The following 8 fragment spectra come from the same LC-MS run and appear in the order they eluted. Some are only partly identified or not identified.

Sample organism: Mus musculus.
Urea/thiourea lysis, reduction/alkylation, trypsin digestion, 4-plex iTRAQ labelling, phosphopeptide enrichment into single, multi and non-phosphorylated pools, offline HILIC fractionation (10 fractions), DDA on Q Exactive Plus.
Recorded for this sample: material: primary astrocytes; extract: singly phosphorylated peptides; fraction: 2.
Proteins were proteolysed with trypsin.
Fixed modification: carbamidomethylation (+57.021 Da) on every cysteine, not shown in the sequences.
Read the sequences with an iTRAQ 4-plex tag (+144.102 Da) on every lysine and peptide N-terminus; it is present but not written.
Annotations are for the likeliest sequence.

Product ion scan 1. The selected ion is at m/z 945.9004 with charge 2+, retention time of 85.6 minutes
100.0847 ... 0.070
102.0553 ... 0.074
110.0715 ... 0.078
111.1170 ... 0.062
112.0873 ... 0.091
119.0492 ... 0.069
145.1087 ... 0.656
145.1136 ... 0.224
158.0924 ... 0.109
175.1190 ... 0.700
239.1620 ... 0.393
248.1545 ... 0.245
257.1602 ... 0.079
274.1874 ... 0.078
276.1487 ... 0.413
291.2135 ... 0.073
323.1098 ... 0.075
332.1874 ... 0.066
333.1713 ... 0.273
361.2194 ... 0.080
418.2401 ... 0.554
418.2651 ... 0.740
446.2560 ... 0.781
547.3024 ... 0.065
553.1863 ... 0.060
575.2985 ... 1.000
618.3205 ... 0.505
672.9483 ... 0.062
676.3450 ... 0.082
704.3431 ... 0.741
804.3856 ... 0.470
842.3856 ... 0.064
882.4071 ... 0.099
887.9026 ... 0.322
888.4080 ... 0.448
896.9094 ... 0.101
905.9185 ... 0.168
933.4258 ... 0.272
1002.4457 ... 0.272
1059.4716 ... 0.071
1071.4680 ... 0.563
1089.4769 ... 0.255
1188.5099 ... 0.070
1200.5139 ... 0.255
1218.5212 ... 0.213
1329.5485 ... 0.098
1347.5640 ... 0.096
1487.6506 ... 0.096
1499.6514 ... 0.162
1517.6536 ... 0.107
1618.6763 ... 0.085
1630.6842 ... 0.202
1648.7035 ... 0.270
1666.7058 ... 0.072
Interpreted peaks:
y1	175.12
y2	274.19
y3	361.22
y4	418.24
y6	618.32
y8	804.39
y9	933.43
b1	276.15
b2	333.17
b3	446.26
b4	575.30
b5	704.34
y1-17	158.09
y2-17	257.16
y10-98	1002.45
y11-98	1089.48
y12-98	1218.52
y13-98	1347.56
a1	248.15
a3	418.27
a4	547.30
a5	676.35
precursor-98(2+)	896.91
imm(E)	102.06
imm(R-17)	112.09
intact tag	145.11
Possible identities:
* MGLEESS[+79.9663]EGEAEGSVR, 95%
* MGLEES[+79.9663]SEGEAEGSVR, 5%
The peaks do not settle the modification site.
PTMs: phosphorylation on S7 | Formula: C69[13C]3H120N20[15N]O34PS | Mass error: +1.4 ppm | Protein match: HIRA-interacting protein 3 (Hirip3, Q8BLH7) | Residues: 147-162 | Precursor neutral mass: 1889.786 Da | Stretches of unproven order: S6-S7, G9-E10, A11-E12

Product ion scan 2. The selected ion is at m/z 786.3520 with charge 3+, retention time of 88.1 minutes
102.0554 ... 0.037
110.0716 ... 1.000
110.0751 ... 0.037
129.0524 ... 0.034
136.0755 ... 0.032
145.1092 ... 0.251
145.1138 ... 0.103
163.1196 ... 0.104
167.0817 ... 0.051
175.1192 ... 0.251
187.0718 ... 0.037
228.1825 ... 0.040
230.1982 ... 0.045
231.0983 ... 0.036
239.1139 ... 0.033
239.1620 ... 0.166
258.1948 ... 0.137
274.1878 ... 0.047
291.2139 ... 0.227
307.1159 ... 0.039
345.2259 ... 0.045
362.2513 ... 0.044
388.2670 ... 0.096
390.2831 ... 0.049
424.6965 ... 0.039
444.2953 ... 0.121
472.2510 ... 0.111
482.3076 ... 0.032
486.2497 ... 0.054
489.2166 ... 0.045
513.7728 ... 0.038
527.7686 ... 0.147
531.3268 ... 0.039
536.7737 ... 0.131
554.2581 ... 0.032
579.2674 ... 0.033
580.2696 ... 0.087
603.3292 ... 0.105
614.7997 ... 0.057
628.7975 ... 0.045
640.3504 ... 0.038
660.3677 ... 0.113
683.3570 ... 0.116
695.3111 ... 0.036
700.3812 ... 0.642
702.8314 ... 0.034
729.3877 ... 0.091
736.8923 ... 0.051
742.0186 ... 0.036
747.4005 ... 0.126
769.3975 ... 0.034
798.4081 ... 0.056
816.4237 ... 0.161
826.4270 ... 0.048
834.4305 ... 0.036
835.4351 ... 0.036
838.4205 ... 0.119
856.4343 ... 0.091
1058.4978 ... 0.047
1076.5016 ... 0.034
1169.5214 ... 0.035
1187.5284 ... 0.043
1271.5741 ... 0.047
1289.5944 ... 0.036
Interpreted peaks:
y1	175.12
y2	274.19
y5	603.33
y6	700.38
b1	258.19
b2	345.23
b3	444.30
b4	531.33
b5	660.37
b6	747.40
b7	834.43
b8(2+)	486.25
b9(2+)	536.77
y6-17	683.36
y7-98	769.40
y8-98	856.43
y10-98	1058.50
y11-98	1187.53
b6-18	729.39
b7-18	816.42
b9-18(2+)	527.77
a1	230.20
int. TE	231.10
int. HT	239.11
imm(E)	102.06
imm(H)	110.07
intact tag	145.11
b7+i	835.44
Possible identities:
* LSVSESSHTESDSS[+79.9663]PPMTVR, 90%
* LSVSESSHTESDS[+79.9663]SPPMTVR, 5%
The peaks do not settle the modification site.
PTMs: phosphorylation on S14 | Formula: C90[13C]3H154N26[15N]O40PS | Mass error: -1.4 ppm | Protein match: Microtubule-associated serine/threonine-protein kinase 2 (Mast2, Q60592) | Residues: 849-868 | Precursor neutral mass: 2356.034 Da | Stretches of unproven order: E10-S14, P16-T18

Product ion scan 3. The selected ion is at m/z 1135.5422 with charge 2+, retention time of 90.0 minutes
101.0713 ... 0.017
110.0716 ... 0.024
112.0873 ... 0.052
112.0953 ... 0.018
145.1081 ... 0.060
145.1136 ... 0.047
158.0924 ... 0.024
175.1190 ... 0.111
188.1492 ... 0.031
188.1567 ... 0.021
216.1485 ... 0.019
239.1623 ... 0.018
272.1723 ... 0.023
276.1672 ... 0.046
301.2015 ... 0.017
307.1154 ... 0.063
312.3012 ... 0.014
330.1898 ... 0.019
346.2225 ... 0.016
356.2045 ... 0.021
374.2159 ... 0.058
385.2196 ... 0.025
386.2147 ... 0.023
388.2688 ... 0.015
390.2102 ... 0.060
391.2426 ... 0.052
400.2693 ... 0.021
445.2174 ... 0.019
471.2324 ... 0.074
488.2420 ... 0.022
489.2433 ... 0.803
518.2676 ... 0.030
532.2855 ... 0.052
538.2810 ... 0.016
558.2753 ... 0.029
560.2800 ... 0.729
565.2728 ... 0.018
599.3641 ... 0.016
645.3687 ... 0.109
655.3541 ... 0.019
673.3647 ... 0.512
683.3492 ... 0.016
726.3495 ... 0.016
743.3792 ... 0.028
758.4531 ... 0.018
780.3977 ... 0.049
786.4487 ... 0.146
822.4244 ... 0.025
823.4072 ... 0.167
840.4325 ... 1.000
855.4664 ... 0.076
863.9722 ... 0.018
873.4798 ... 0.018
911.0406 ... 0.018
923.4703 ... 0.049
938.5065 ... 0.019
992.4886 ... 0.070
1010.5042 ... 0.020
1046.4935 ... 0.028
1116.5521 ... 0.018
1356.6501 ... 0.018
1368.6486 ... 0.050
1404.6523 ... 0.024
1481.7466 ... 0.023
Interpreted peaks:
y1	175.12
y2	276.17
y3	390.21
y4	518.27
y6	743.38
y7	840.43
b1	216.15
b3	374.22
b4	489.24
b5	560.28
b6	673.36
b7	786.45
b8	873.48
y1-17	158.09
y6-17	726.35
y7-18	822.42
y7-17	823.41
y8-98	923.47
y9-98	1010.50
b3-18	356.20
b4-18	471.23
b6-18	655.35
b8-18	855.47
a1	188.15
a3	346.22
a5	532.29
a6	645.37
a7	758.45
int. PPQQN	565.27
imm(Q)	101.07
imm(R-17)	112.09
intact tag	145.11
Possible identities:
* AGTDALLSTSTST[+79.9663]PPQQNTR, 90%
PTMs: phosphorylation on T13 | Formula: C87[13C]3H153N27[15N]O38P | Mass error: -0.5 ppm | Protein match: Tau-tubulin kinase 1 (Ttbk1, Q6PCN3) | Residues: 313-332 | Precursor neutral mass: 2269.070 Da | Stretches of unproven order: G2-T3, T9-T13, P15-Q16

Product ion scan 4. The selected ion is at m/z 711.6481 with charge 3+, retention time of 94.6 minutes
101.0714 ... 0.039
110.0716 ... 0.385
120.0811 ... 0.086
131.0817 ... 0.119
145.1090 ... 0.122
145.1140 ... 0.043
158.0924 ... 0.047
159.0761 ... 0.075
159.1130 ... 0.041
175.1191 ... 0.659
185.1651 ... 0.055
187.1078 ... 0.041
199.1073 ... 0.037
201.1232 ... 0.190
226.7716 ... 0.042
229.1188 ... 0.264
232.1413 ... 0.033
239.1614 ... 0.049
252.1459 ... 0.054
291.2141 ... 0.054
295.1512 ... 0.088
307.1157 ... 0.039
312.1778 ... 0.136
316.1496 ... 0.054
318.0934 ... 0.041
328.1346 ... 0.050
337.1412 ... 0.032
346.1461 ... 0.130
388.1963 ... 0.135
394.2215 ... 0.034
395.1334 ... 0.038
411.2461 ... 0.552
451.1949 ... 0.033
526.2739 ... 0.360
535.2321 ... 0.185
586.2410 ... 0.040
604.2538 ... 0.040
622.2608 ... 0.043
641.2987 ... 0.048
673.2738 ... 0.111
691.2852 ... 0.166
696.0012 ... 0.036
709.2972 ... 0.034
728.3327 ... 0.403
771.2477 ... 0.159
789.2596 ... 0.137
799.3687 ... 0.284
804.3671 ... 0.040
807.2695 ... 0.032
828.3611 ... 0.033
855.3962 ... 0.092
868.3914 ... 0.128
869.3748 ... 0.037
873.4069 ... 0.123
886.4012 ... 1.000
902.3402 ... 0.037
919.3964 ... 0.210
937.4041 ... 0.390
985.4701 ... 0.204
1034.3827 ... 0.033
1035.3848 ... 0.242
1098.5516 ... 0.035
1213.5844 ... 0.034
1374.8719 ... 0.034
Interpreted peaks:
y1	175.12
y2	312.18
y3	411.25
y4	526.27
y5	641.30
y6	728.33
y7	799.37
y8	886.40
y9	985.47
y10	1098.55
y11	1213.58
b1	232.14
b6	807.27
b8	1035.38
y1-17	158.09
y2-17	295.15
y3-17	394.22
y8-18	868.39
y8-17	869.37
b3-98	388.20
b4-98	535.23
b5-98	622.26
b6-98	709.30
b6-18	789.26
b7-18	902.34
b8-98	937.40
int. SA-28	131.08
int. SA	159.08
int. VS-28	159.11
int. VS	187.11
int. SI	201.12
int. ID	229.12
int. SID	316.15
int. SDD	318.09
imm(H)	110.07
intact tag	145.11
Possible identities:
* SSS[+79.9663]M[+15.9949]SSIDLVSASDDVHR, 45%
* SS[+79.9663]SM[+15.9949]SSIDLVSASDDVHR, 40%
* SSSM[+15.9949]S[+79.9663]SIDLVSASDDVHR, 10%
The peaks do not settle the modification site.
Protein match: Ceramide transfer protein (Cert1, Q9EQG9) | Residues: 375-392 | Precursor neutral mass: 2131.922 Da

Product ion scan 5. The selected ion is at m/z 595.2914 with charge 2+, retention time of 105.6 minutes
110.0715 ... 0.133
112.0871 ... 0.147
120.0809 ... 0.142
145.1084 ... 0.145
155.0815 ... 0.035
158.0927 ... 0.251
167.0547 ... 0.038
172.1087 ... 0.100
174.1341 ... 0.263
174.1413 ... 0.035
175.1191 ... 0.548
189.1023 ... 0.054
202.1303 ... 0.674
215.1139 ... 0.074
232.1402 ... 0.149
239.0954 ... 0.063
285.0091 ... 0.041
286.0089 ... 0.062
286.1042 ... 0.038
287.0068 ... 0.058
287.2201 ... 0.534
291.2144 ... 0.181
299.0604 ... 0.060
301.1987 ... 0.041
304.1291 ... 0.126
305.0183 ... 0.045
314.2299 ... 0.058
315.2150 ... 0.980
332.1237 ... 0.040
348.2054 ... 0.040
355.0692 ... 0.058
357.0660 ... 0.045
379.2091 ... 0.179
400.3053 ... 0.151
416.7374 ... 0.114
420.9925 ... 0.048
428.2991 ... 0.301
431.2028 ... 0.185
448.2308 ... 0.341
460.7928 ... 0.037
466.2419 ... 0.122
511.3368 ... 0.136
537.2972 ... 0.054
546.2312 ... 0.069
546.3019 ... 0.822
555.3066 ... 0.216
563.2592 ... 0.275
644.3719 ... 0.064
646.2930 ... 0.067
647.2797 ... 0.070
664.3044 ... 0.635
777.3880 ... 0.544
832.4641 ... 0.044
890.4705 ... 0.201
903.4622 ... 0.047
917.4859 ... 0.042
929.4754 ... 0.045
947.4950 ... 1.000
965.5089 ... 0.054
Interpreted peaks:
y1	175.12
y2	232.14
y3	379.21
b1	202.13
b2	315.22
b3	428.30
b5	644.37
y1-17	158.09
y2-17	215.11
y4-98	448.23
y5-98	563.26
y6-98	664.30
y7-98	777.39
y8-98	890.47
b4-18	511.34
b8-98	917.49
a1	174.13
a2	287.22
a3	400.31
precursor-98(2+)	546.30
imm(R-17)	112.09
imm(F)	120.08
intact tag	145.11
Possible identities:
* GIITDS[+79.9663]FGR, 95%
PTMs: phosphorylation on S6 | Formula: C46[13C]3H81N13[15N]O18P | Mass error: +1.7 ppm | Precursor neutral mass: 1188.568 Da | Stretches of unproven order: T4-D5

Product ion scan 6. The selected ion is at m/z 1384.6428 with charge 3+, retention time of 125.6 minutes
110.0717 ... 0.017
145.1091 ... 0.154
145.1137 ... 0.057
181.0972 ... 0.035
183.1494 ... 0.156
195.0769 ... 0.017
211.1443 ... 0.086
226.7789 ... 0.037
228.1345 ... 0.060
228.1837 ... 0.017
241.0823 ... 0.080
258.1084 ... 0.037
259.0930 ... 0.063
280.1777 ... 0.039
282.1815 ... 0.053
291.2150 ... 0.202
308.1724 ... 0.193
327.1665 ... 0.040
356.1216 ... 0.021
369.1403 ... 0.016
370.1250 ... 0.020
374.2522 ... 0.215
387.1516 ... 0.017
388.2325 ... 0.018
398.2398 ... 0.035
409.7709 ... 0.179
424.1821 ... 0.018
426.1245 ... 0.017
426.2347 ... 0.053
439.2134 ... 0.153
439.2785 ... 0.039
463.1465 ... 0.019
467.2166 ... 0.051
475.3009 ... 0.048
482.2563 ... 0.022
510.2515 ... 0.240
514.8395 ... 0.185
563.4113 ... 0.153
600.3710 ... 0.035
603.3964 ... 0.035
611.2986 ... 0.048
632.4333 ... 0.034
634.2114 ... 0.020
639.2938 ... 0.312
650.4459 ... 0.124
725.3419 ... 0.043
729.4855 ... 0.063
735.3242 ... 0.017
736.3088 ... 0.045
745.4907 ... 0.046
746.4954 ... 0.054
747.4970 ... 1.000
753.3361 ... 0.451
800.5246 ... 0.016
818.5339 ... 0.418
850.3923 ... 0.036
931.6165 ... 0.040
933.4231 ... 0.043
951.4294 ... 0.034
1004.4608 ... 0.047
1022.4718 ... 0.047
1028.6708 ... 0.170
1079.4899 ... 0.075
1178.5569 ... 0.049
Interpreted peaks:
y1	291.22
y2	563.41
y3	650.45
y4	747.50
y4(2+)	374.25
y5	818.53
y5(2+)	409.77
y6	931.62
y7	1028.67
y7(2+)	514.84
y9(2+)	600.37
b1	308.17
b2	439.21
b3	510.25
b4	639.29
b5	753.34
b6	850.39
b7	951.43
b8	1022.47
b9	1079.49
b10	1178.56
y3-18	632.43
y4-18	729.49
y5-18	800.52
b5-18	735.32
b5-17	736.31
b7-18	933.42
b8-18	1004.46
a1	280.18
a3	482.26
a4	611.30
a5	725.34
int. PI-28	183.15
int. PI	211.14
int. VQ	228.13
int. EE-18	241.08
int. QE	258.11
int. EE	259.09
int. PIA	282.18
int. PTAG	327.17
int. QEE-18	369.14
int. QEE	387.15
int. PTAGV	426.23
intact tag	145.11
Possible identities:
* YMAENPTAGVVQEEEEDNLEYDS[+79.9663]DGNPIAPSKK, 80%
* YMAENPTAGVVQEEEEDNLEY[+79.9663]DSDGNPIAPSKK, 20%
The peaks do not settle the modification site.
Protein match: ATP-dependent RNA helicase DDX42 (Ddx42, Q810A7) | Residues: 163-195 | Precursor neutral mass: 4150.907 Da

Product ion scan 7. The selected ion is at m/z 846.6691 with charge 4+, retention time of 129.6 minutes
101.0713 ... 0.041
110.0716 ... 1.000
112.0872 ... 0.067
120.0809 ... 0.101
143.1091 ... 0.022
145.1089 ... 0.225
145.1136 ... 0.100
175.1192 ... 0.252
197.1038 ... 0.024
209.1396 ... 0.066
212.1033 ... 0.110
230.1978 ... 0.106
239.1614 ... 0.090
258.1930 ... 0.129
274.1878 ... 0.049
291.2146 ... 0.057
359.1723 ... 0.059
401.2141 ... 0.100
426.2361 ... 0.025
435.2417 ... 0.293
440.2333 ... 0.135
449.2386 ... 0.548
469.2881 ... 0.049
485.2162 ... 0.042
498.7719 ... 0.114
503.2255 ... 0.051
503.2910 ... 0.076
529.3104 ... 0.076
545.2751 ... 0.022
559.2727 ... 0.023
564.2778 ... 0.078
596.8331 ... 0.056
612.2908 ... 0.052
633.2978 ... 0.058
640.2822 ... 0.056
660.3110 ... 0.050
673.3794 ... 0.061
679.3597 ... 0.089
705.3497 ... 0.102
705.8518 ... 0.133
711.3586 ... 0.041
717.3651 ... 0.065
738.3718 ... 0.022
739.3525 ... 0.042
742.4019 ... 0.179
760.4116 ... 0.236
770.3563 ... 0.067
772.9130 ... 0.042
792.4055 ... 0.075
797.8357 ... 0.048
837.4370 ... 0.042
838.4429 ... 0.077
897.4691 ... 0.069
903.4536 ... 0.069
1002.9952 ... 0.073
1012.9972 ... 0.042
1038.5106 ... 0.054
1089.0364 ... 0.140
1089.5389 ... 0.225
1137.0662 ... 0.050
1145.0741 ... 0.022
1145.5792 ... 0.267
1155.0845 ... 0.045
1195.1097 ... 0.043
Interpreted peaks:
y1	175.12
y3	401.21
y4	564.28
b1	258.19
b3	469.29
b5	673.38
b6	760.41
b7	897.47
b7(2+)	449.24
b8(2+)	498.77
y5-98	633.30
y6-98	770.36
y11-98(2+)	772.91
y12-98(2+)	837.44
y15-98(2+)	1003.00
y16-98(2+)	1038.51
y17-98(2+)	1089.04
y18-98(2+)	1145.58
y19-98(2+)	1195.11
b6-18	742.40
b7-18(2+)	440.23
b10-18(2+)	596.83
a1	230.20
int. PN	212.10
int. PNF	359.17
int. PNFGS	503.23
int. PNFGSH	640.28
imm(Q)	101.07
imm(H)	110.07
imm(R-17)	112.09
imm(F)	120.08
intact tag	145.11
y17-98(2+)+i	1089.54
Possible identities:
* LPNFGSHVLTAAEMEAFKQRHS[+79.9663]YPER, 99%
PTMs: phosphorylation on S22 | Formula: C142[13C]6H228N41[15N]2O44PS | Mass error: -1.6 ppm | Protein match: GTPase-activating protein and VPS9 domain-containing protein 1 (Gapvd1, Q6PAR5) | Residues: 871-896 | Precursor neutral mass: 3382.647 Da | Stretches of unproven order: P2-N3, F4-G5, L9-S22, P24-E25

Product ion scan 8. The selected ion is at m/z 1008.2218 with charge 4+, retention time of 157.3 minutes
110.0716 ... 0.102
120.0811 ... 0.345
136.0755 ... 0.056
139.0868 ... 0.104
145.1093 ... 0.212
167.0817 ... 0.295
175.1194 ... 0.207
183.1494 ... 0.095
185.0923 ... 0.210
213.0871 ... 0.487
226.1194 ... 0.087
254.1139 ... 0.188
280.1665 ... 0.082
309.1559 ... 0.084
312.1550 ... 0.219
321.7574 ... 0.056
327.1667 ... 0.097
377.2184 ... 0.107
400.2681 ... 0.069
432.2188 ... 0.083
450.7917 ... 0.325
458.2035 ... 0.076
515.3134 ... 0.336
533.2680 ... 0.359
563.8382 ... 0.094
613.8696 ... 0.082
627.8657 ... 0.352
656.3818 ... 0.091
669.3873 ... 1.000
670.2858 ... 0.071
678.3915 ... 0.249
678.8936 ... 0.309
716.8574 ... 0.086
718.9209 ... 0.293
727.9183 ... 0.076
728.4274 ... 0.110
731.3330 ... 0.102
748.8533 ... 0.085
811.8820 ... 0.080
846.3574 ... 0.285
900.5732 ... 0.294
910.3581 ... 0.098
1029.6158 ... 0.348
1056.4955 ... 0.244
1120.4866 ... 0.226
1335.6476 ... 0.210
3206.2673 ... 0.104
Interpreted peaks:
y1	175.12
y3	432.22
y4	533.27
y7	910.36
y9	1120.49
b3	400.27
b6	900.57
b6(2+)	450.79
b7	1029.62
b7(2+)	515.31
b8(2+)	563.84
b9(2+)	627.87
b10(2+)	678.39
b11(2+)	727.92
y6-64	731.33
y7-64	846.36
y9-64	1056.50
y13-98(2+)	748.85
b10-18(2+)	669.39
b11-18(2+)	718.92
int. PS-18	167.08
int. PS	185.09
int. PD	213.09
int. PQ	226.12
int. PQT-18	309.16
int. VPD	312.16
int. PQT	327.17
imm(F)	120.08
intact tag	145.11
b10(2+)+i	678.89
Possible identities:
* LAALKDEPQTVPDVPSFGDS[+79.9663]PPLS[+79.9663]PIDM[+15.9949]DTQER, 65%
* LAALKDEPQT[+79.9663]VPDVPSFGDSPPLS[+79.9663]PIDM[+15.9949]DTQER, 10%
* LAALKDEPQTVPDVPS[+79.9663]FGDSPPLS[+79.9663]PIDM[+15.9949]DTQER, 10%
* anything else, 15%
The peaks do not settle the modification site.
Protein match: Transcription factor JunD (Jund, P15066) | Residues: 230-262 | Precursor neutral mass: 4028.858 Da